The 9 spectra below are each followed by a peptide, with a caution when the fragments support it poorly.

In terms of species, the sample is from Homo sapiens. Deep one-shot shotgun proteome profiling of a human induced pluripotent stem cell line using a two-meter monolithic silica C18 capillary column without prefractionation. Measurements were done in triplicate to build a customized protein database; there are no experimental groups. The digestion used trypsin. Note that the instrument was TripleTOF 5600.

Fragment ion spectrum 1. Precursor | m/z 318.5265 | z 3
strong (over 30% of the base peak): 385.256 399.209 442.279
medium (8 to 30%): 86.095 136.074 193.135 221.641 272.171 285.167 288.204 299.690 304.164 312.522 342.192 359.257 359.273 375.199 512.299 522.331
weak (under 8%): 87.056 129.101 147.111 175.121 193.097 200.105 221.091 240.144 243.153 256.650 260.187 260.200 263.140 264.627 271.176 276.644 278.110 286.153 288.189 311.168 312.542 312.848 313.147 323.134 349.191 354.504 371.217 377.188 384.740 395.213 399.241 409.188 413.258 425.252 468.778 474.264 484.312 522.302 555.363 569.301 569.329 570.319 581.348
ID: RQGGLGPIR (99%)
Theoretical neutral mass: 952.5566 Da
Peak labels: 175.121 [y1], 288.204 [y2], 385.256 [y3], 193.135 [y3^2+], 442.279 [y4], 221.641 [y4^2+], 555.363 [y5], 399.241 [y8^2+], 285.167 [b2], 342.192 [b3], 399.209 [b4], 200.105 [b4^2+], 512.299 [b5], 256.650 [b5^2+], 271.176 [y2-NH3], 425.252 [y4-NH3], 276.644 [b6-NH3^2+], 371.217 [a4], 312.522 [parent-H2O^3+], 312.848 [parent-NH3^3+], 86.095 [imm(L/I)]

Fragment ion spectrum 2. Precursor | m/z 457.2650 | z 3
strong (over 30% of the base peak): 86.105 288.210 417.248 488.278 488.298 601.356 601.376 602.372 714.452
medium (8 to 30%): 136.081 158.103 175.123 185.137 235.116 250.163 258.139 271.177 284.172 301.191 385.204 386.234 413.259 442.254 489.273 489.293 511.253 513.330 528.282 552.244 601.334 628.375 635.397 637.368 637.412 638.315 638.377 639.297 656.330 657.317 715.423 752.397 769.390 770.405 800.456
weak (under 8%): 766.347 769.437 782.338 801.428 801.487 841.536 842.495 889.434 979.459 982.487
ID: ALQGASQIIAEIR (90%)
Theoretical neutral mass: 1368.7725 Da
Peak labels: 417.248 [y3], 488.278 [y4], 601.376 [y5], 301.191 [y5^2+], 714.452 [y6], 842.495 [y7], 528.282 [b6], 656.330 [b7], 271.177 [y2-NH3], 511.253 [b6-NH3], 638.315 [b7-H2O], 639.297 [b7-NH3], 752.397 [b8-NH3]

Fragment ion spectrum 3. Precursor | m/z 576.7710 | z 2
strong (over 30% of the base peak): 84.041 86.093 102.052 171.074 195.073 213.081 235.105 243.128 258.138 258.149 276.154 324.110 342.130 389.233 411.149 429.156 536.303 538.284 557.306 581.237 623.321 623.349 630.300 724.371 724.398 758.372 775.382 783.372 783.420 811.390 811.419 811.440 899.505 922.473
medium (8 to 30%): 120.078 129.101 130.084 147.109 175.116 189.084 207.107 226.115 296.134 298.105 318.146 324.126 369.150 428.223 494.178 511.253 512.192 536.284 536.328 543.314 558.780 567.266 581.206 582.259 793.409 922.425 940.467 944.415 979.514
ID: (-17.03)-QTESTSFLEK (99%)
Theoretical neutral mass: 1151.5346 Da
Peak labels: 276.154 [y2], 389.233 [y3], 536.303 [y4], 623.349 [y5], 724.398 [y6], 811.419 [y7], 940.467 [y8], 342.130 [b3], 429.156 [b4], 129.101 [y1-H2O], 130.084 [y1-NH3], 258.149 [y2-H2O], 793.409 [y7-H2O], 195.073 [b2-H2O], 411.149 [b4-H2O], 512.192 [b5-H2O]

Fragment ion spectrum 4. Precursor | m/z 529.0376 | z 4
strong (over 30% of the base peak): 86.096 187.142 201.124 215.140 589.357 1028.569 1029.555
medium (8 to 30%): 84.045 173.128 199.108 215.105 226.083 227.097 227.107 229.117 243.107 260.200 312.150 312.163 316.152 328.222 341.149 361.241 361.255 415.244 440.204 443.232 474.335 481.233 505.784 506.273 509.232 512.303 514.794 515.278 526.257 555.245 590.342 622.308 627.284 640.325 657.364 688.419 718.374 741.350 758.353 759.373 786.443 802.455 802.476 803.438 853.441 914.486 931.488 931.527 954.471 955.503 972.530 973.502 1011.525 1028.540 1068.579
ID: TILSNQTVDIPENVDITLK (99%)
Theoretical neutral mass: 2112.1314 Da
Peak labels: 260.200 [y2], 361.241 [y3], 474.335 [y4], 589.357 [y5], 688.419 [y6], 802.476 [y7], 931.527 [y8], 1028.569 [y9], 514.794 [y9^2+], 215.140 [b2], 328.222 [b3], 657.364 [b6], 914.486 [y8-NH3], 1011.525 [y9-NH3], 505.784 [y9-H2O^2+], 506.273 [y9-NH3^2+], 640.325 [b6-NH3], 954.471 [b9-H2O], 1068.579 [b10-NH3], 187.142 [a2], 173.128 [internal-LS-CO], 201.124 [internal-LS], 215.105 [internal-VD], 316.152 [internal-TVD], 341.149 [internal-PEN], 443.232 [internal-LSNQ], 555.245 [internal-PENVD], 84.045 [imm(E-H2O)], 86.096 [imm(L/I)]

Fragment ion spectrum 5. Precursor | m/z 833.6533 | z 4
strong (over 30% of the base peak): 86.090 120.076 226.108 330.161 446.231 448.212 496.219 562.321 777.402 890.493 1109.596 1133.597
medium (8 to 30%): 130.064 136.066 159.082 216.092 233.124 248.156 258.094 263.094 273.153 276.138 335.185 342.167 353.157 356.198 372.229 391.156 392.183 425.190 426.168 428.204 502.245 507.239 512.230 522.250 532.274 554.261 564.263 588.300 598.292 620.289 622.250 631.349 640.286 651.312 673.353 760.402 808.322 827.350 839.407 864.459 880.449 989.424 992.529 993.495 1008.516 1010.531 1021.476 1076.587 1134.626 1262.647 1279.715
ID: EASHAGSWYTASGPQLNAQLEGWLSQVQSTK (90%)
Theoretical neutral mass: 3330.5905 Da
Peak labels: 248.156 [y2], 562.321 [y5], 777.402 [y7], 890.493 [y8], 1076.587 [y9], 1133.597 [y10], 1262.647 [y11], 496.219 [b5], 989.424 [b9], 446.231 [y4-NH3], 273.153 [y5-NH3^2+], 673.353 [y6-NH3], 622.250 [b7-H2O], 808.322 [b8-H2O], 353.157 [internal-SHAG]

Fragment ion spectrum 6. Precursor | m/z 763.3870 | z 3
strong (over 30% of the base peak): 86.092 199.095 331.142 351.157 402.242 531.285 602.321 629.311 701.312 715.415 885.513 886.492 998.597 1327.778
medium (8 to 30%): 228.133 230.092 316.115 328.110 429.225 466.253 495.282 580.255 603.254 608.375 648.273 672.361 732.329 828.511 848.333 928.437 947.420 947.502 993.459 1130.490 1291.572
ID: TQTSDPAMLPTM(+15.99)IGLLAEAGVR (50%); or TQTSDPAM(+15.99)LPTMIGLLAEAGVR (40%)
Peak labels (best match): 402.242 [y4], 531.285 [y5], 602.321 [y6], 715.415 [y7], 885.513 [y9], 998.597 [y10], 672.361 [y13^2+], 701.312 [b7], 228.133 [internal-AGV]

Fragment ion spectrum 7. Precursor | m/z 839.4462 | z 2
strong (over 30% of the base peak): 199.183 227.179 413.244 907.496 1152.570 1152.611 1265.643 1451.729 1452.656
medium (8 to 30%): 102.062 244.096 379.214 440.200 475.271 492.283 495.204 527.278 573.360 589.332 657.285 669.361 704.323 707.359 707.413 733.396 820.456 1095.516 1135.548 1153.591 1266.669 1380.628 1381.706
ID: LIADLGSTSITNLGFR (90%)
Theoretical neutral mass: 1676.9097 Da
Peak labels: 379.214 [y3], 492.283 [y4], 820.456 [y7], 907.496 [y8], 1152.611 [y11], 1451.729 [y14], 227.179 [b2], 413.244 [b4], 475.271 [y4-NH3], 199.183 [a2]

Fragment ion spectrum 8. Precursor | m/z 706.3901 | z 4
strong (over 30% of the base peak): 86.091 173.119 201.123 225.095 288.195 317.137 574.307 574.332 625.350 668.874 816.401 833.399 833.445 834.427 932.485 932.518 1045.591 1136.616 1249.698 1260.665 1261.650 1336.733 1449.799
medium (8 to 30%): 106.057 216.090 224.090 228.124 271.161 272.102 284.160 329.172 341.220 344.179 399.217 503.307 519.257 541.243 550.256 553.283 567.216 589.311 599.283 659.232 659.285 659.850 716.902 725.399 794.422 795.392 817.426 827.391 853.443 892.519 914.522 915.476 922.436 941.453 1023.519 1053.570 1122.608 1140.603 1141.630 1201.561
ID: SILTQPHLYSPVLISQLVQMASQLR (90%)
Theoretical neutral mass: 2821.5524 Da
Peak labels: 574.332 [y5], 833.445 [y7], 932.485 [y8], 1045.591 [y9], 1260.665 [y11], 201.123 [b2], 1053.570 [b9], 1140.603 [b10], 1336.733 [b12], 668.874 [b12^2+], 1449.799 [b13], 725.399 [b13^2+], 344.179 [y6-H2O^2+], 816.401 [y7-NH3], 915.476 [y8-NH3], 1122.608 [b10-H2O], 659.850 [b12-H2O^2+], 716.902 [b13-NH3^2+], 284.160 [internal-SPV], 341.220 [internal-QLV]

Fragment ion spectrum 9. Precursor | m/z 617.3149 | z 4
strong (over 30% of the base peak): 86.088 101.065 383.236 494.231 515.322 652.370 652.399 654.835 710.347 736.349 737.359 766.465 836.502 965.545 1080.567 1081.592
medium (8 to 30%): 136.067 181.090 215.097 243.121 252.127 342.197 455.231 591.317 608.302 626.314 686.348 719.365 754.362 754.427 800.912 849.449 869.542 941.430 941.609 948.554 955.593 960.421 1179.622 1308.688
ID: LEGQGPATLYQEVDEAIHQLVR (90%)
Theoretical neutral mass: 2465.2551 Da
Peak labels: 515.322 [y4], 652.370 [y5], 383.236 [y6^2+], 836.502 [y7], 965.545 [y8], 1080.567 [y9], 1179.622 [y10], 1308.688 [y11], 654.835 [y11^2+], 754.362 [b8], 710.347 [y12-NH3^2+], 736.349 [b8-H2O], 849.449 [b9-H2O]